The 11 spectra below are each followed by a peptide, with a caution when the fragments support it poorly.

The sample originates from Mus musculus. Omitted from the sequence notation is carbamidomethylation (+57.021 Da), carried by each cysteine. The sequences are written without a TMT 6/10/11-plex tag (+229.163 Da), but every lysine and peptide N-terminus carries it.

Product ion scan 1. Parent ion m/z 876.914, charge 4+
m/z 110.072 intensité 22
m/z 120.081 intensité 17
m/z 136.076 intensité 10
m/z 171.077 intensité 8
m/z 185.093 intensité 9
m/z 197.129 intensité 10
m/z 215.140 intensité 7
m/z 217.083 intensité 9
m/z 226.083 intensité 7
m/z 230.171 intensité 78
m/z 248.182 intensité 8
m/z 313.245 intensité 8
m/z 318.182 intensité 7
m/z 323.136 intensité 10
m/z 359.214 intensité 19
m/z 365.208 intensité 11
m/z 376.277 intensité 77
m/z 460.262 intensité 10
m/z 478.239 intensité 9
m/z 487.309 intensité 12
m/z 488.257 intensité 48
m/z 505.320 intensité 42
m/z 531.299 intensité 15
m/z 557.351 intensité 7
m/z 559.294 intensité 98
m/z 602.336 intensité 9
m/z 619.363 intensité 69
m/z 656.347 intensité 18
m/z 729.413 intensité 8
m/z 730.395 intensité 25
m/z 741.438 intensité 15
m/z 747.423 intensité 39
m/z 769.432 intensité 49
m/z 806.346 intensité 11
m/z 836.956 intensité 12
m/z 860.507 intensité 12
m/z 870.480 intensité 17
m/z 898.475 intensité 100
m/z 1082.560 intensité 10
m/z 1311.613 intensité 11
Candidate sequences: unidentified

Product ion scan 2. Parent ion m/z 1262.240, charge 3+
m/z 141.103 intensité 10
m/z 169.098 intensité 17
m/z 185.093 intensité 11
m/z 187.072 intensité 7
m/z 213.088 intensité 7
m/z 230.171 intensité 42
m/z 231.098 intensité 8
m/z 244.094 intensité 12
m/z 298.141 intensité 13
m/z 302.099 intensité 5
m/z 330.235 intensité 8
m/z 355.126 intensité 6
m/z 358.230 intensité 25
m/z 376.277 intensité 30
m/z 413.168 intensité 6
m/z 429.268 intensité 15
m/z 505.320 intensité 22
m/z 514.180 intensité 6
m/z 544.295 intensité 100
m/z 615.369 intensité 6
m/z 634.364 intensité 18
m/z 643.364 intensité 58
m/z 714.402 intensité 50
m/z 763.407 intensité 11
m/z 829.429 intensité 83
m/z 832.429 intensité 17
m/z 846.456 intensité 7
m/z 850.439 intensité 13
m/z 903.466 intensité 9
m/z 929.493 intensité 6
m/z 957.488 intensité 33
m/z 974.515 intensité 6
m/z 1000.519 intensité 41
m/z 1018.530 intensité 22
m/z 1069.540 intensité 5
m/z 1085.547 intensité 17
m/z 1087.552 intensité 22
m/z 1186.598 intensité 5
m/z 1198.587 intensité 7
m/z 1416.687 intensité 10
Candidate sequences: none found

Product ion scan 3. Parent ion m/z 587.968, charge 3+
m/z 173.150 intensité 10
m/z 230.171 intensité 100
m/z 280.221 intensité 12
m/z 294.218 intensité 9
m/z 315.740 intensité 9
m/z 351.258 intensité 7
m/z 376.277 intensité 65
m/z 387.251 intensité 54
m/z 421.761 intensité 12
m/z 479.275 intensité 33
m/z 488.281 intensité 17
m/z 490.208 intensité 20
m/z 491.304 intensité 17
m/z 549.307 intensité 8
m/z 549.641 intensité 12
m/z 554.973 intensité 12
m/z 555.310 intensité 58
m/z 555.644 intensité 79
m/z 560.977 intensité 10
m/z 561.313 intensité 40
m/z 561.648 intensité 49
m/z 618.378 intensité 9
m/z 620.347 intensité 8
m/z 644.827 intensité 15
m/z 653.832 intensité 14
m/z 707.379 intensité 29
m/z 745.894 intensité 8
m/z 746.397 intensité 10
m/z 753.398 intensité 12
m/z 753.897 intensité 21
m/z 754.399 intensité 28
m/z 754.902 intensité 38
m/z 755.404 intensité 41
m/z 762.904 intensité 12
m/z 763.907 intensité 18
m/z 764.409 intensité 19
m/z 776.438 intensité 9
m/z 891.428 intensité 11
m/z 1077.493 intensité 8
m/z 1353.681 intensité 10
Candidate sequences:
1) KADS[+79.9663]DSEDK | high
Peak identities: 230.171 is cleaved tag, 555.644 is prec-H3PO4+++ isotope, 376.277 is y(1), 555.310 is prec-H3PO4+++, 387.251 is b(3)++, 479.275 is b(5)-H3PO4++, 707.379 is y(4), 491.304 is y(2), 644.827 is b(8)-H3PO4++, 421.761 is b(4)-H3PO4++, 891.428 is y(6)-H3PO4, 294.218 is b(1)++, 620.347 is y(3), 1077.493 is y(8)-H3PO4

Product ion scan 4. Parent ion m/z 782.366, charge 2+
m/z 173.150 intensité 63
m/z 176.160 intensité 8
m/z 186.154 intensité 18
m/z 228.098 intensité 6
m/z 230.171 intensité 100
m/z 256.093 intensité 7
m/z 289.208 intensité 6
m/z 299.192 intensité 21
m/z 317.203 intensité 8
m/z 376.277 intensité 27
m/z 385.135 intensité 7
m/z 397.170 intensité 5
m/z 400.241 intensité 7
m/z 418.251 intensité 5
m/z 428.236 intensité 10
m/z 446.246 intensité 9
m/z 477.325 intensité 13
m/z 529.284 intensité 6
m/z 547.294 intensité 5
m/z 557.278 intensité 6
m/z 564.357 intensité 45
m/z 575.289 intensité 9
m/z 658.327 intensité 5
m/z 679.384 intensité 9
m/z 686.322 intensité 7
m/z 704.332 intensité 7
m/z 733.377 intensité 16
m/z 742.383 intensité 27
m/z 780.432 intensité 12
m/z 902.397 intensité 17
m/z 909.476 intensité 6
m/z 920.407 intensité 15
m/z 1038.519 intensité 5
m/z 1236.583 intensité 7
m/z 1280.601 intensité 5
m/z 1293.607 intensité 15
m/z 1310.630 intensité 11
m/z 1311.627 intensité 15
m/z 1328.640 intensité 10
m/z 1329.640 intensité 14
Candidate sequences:
1) S[+79.9663]Q[+0.9840]EETDSTK | high
Peak identities: 230.171 is cleaved tag, 564.357 is y(3), 376.277 is y(1), 902.397 is b(6)-H3PO4, 733.377 is prec-H3PO4++, 477.325 is y(2), 780.432 is y(5), 428.236 is b(2)-H3PO4, 679.384 is y(4), 686.322 is b(4)-H3PO4, 557.278 is b(3)-H3PO4, 909.476 is y(6), 397.170 is b(1), 1038.519 is y(7)

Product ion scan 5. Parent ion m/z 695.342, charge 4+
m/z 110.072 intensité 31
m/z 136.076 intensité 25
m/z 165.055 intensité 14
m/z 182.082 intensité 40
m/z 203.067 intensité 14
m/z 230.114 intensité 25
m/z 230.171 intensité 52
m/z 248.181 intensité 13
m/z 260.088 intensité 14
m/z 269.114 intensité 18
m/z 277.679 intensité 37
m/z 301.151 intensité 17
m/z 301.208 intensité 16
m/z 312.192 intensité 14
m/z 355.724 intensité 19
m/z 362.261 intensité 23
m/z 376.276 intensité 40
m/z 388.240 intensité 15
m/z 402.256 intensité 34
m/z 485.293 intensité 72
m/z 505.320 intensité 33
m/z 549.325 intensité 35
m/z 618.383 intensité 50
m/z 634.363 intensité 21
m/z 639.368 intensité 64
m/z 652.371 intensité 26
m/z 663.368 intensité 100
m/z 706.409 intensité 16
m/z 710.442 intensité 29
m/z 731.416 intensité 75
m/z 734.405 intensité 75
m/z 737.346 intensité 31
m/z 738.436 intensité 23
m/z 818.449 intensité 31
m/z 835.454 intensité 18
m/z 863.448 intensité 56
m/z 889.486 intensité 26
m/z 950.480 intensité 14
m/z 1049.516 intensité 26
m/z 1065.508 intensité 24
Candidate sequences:
1) SVS[+79.9663]PGVTQAVVEEHCASPEEK | fairly high
Peak identities: 731.416 is y(4), 485.293 is b(3)-H3PO4, 639.368 is b(5)-H3PO4, 230.171 is cleaved tag, 376.276 is y(1), 505.320 is y(2), 737.346 is b(5), 110.072 is imm. H, 818.449 is y(5), 889.486 is y(6), 1049.516 is y(7), 738.436 is b(6)-H3PO4, 634.363 is y(3), 301.151 is internal-TQA

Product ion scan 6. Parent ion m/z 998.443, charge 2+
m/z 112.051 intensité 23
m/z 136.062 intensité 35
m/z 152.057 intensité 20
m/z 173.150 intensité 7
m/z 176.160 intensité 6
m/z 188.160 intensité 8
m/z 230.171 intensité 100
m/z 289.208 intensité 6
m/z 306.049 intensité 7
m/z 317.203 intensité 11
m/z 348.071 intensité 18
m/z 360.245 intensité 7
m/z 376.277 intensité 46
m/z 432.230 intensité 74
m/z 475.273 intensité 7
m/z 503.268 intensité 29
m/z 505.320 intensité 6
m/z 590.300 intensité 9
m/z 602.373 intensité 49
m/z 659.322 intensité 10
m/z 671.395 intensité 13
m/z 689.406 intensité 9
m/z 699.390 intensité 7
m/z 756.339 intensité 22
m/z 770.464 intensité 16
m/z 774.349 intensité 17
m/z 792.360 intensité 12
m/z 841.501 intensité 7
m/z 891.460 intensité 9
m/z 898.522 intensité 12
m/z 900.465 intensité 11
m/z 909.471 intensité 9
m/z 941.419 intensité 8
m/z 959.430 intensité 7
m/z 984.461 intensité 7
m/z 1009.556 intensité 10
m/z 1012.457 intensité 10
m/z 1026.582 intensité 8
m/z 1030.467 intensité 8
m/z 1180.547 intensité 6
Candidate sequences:
1) SDASS[+79.9663]DQGAVS[+79.9663]PEK | fairly high
Peak identities: 230.171 is cleaved tag, 432.230 is b(2), 602.373 is y(3), 376.277 is y(1), 503.268 is b(3), 774.349 is b(6)-H3PO4, 770.464 is y(5)-H3PO4, 671.395 is y(4)-H3PO4, 898.522 is y(7)-H3PO4, 317.203 is b(1), 659.322 is b(5)-H3PO4, 590.300 is b(4), 1026.582 is y(8)-H3PO4, 1030.467 is b(9)-H3PO4, 475.273 is a(3), 841.501 is y(6)-H3PO4, 959.430 is b(8)-H3PO4, 289.208 is a(1), 505.320 is y(2)

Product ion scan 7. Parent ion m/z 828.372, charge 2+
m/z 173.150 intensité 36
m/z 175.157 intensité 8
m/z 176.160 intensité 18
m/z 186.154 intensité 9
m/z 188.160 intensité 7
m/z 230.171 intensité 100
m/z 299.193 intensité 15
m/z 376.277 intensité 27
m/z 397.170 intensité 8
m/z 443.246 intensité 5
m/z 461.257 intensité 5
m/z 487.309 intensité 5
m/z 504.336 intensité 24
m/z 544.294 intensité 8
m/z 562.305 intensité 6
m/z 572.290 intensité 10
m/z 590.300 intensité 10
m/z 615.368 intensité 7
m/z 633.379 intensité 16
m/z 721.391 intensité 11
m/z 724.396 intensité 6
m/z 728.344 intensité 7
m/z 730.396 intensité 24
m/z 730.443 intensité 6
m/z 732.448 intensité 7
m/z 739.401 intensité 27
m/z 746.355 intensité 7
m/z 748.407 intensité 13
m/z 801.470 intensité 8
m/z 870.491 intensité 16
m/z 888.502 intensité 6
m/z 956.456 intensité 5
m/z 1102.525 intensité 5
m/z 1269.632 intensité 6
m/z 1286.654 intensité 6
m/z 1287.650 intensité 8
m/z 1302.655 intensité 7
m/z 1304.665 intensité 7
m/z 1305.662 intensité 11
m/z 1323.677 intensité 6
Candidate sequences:
1) S[+79.9663]GSESS[+79.9663]VEQK | medium
2) S[+79.9663]GSES[+79.9663]SVEQK | very low
3) SGSES[+79.9663]S[+79.9663]VEQK | very low
Localization is not certain.
Peak identities under the best match: 230.171 is cleaved tag, 376.277 is y(1), 504.336 is y(2), 633.379 is y(3), 572.290 is b(4)-H3PO4, 801.470 is y(5)-H3PO4, 397.170 is b(1), 732.448 is y(4), 615.368 is y(3)-H2O, 888.502 is y(6)-H3PO4, 487.309 is y(2)-NH3, 443.246 is b(3)-H3PO4

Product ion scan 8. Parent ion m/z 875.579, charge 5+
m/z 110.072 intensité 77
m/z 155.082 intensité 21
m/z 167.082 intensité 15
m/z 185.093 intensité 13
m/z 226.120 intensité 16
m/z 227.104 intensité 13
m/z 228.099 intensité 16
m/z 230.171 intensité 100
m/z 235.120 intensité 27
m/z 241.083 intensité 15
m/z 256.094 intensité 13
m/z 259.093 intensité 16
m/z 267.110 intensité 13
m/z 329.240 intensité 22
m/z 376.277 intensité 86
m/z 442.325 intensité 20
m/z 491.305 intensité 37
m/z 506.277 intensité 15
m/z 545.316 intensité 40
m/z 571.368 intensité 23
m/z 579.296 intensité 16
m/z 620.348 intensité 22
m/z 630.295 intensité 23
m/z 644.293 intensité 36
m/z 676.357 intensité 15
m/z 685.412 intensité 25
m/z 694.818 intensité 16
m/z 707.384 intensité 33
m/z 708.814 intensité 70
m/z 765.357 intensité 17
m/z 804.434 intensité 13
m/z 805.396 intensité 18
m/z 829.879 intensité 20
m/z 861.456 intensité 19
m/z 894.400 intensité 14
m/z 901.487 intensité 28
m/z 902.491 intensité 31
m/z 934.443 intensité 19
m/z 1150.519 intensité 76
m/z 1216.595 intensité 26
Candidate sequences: unassigned

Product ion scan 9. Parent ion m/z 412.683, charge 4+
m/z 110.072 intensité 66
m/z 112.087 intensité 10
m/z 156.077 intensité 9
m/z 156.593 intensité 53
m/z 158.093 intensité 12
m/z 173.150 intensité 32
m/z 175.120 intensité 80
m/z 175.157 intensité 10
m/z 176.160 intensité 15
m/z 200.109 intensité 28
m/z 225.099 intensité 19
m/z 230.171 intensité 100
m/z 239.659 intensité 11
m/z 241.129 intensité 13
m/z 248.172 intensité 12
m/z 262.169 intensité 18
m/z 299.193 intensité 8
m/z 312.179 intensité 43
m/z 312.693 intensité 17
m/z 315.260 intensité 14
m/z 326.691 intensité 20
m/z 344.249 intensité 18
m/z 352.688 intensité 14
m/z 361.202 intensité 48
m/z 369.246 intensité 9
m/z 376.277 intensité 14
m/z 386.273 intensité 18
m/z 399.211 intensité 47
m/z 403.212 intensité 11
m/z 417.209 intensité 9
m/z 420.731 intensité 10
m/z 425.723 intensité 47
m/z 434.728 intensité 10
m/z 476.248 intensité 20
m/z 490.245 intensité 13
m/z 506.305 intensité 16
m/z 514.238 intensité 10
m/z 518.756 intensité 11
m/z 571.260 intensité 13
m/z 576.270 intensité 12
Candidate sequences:
1) RHES[+79.9663]EEGDSHR | high
Peak identities: 230.171 is cleaved tag, 175.120 is y(1), 110.072 is imm. H, 156.593 is y(2)++, 361.202 is b(4)-H3PO4++, 425.723 is b(5)-H3PO4++, 399.211 is y(3), 312.179 is y(2), 200.109 is y(3)++, 326.691 is b(3)++, 225.099 is internal-SH, 262.169 is b(2)++, 386.273 is b(1), 506.305 is b(2)-NH3, 490.245 is b(6)-H3PO4++, 571.260 is y(5), 158.093 is y(1)-NH3, 576.270 is b(8)-H3PO4++, 518.756 is b(7)-H3PO4++, 112.087 is imm. R-NH3, 514.238 is y(4)

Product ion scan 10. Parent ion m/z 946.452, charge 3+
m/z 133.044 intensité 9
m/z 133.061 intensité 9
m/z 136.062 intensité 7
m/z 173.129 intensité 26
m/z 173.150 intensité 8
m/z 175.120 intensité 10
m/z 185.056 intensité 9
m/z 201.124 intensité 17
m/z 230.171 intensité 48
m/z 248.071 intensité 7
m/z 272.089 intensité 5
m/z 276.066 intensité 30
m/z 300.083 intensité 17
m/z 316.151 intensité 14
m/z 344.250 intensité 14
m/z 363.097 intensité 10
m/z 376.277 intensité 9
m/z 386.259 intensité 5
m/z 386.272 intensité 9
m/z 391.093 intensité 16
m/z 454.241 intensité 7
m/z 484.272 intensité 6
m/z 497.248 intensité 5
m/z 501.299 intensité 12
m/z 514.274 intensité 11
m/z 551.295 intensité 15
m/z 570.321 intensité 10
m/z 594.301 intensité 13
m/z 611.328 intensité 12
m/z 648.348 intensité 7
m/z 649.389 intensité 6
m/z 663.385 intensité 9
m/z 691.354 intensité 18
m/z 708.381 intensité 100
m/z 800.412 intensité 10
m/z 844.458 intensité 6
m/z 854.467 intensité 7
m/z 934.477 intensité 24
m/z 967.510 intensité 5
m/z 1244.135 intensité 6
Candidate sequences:
1) RDS[+79.9663]TEAPKPESS[+79.9663]PEPPPGQGR | medium
2) RDST[+79.9663]EAPKPESS[+79.9663]PEPPPGQGR | very low
3) RDS[+79.9663]TEAPKPES[+79.9663]SPEPPPGQGR | very low
Localization is not certain.
Peak identities under the best match: 708.381 is y(7), 230.171 is cleaved tag, 934.477 is y(9), 691.354 is y(7)-NH3, 594.301 is y(6)-NH3, 501.299 is b(2), 611.328 is y(6), 514.274 is y(5), 570.321 is b(3)-H3PO4, 175.120 is y(1), 800.412 is b(5)-H3PO4, 663.385 is b(8)-H3PO4++, 386.272 is b(1), 484.272 is b(2)-NH3, 497.248 is y(5)-NH3

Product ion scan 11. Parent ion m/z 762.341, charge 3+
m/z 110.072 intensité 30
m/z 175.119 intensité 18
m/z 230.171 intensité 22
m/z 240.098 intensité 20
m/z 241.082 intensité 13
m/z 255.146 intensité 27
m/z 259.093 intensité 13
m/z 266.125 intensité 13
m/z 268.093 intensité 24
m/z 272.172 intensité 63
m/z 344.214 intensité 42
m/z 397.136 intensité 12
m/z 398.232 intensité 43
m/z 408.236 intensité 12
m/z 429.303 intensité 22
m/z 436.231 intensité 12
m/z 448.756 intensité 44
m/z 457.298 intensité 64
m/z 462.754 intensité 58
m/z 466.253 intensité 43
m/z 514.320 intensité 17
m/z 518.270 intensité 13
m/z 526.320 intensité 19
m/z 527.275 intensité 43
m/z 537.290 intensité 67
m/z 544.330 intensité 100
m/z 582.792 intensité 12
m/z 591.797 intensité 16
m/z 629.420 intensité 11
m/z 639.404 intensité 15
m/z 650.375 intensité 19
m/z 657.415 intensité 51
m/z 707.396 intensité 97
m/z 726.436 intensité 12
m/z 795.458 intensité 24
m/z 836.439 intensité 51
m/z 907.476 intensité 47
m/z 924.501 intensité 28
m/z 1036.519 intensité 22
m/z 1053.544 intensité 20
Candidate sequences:
1) NISLS[+79.9663]S[+79.9663]EEEAEGLAGHPR | high
Peak identities: 544.330 is b(3), 707.396 is y(7), 537.290 is y(5), 457.298 is b(2), 272.172 is y(2), 657.415 is b(4), 836.439 is y(8), 907.476 is y(9), 466.253 is y(4), 344.214 is b(1), 110.072 is imm. H, 255.146 is y(2)-NH3, 429.303 is a(2), 230.171 is cleaved tag, 1036.519 is y(10), 650.375 is y(6), 526.320 is b(3)-H2O, 175.119 is y(1), 639.404 is b(4)-H2O, 266.125 is internal-AGH, 241.082 is internal-EE-H2O, 259.093 is internal-EE, 726.436 is b(5)-H3PO4, 629.420 is a(4)